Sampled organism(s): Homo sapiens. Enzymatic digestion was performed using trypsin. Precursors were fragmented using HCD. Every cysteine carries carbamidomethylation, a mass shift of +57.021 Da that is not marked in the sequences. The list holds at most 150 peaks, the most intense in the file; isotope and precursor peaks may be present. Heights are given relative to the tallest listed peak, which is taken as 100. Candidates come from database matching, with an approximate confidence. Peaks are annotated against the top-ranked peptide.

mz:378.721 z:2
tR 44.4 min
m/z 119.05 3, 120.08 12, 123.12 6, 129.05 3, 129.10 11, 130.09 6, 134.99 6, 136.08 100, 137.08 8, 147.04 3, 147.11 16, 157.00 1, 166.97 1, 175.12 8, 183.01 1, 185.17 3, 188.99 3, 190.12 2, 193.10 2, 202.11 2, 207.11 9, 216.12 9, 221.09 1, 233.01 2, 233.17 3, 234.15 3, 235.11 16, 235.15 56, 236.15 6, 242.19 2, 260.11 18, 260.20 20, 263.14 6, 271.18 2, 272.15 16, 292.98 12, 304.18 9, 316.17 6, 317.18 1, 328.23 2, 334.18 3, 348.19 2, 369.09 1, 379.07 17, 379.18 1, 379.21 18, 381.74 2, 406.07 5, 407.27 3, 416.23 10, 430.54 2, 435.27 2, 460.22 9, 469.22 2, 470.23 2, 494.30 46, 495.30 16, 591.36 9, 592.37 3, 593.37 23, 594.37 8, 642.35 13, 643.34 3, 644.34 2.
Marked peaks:
mz,ion
147.11,y1 +K
260.20,y2 +L
407.27,y3 +F
494.30,y4 +S
593.37,y5 +V
263.14,b2 +YV
129.10,y1-H2O
130.09,y1-NH3
242.19,y2-H2O
235.15,a2
207.11,int SF-CO
235.11,int SF
316.17,int VSF-H2O
334.18,int VSF
348.19,int SFL
120.08,immonium F
136.08,immonium Y
137.08,immonium Y 13C
236.15,a2 13C
495.30,y4 13C
594.37,y5 13C
Possible identities: {"YVSFLK": 0.98}
Elemental formula: C38H57N7O9 | Theoretical neutral mass: 755.4218 Da | Bond coverage: 5 of 5 | Protein match: A-kinase anchor protein 1, mitochondrial (AKAP1, Q92667) | Species: Homo sapiens | Observed mass: 755.427 Da | Residues whose order the peaks leave open: none